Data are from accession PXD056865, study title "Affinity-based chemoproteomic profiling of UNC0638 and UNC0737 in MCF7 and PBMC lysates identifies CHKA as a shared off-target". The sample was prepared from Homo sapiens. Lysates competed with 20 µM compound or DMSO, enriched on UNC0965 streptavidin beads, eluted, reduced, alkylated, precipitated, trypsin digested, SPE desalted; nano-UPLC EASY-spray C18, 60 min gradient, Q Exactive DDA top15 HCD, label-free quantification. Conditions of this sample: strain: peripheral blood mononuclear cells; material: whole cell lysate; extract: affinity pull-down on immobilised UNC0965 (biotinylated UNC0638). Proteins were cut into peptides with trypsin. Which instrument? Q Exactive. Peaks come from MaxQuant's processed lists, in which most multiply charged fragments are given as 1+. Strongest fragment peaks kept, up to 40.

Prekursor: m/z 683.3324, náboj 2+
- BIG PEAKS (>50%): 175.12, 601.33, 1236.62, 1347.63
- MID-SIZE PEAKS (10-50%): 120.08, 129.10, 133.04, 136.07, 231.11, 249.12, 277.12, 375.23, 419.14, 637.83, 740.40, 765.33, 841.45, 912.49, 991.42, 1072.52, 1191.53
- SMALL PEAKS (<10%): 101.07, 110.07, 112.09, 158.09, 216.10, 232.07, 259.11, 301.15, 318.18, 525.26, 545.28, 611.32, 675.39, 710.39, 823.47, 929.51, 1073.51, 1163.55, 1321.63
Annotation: 112.09 [Imm-R-NH3], 120.08 [Imm-F], 133.04 [Imm-C(cam)], 158.09 [y1-NH3], 175.12 [y1], 232.07 [int(C(+57.02)A)], 249.12 [a2], 259.11 [b2-H2O], 277.12 [b2], 375.23 [y3], 419.14 [b3-H2O], 545.28 [y9 2+], 601.33 [y5], 740.40 [y6-NH3], 765.33 [b6], 841.45 [y7-NH3], 912.49 [y8-NH3], 929.51 [y8], 991.42 [b8], 1072.52 [y9-NH3], 1163.55 [a10], 1191.53 [b10], 1236.62 [y10]
Ranking:
* EFC(+57.02)ATRPELSR (prob. 99%)
Modified residues: carbamidomethylation on C3
Matched intensity: 67%
Bonds covered: 6 of 10
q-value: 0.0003
Order taken from the database: A4-R6, P7-E8, L9-S10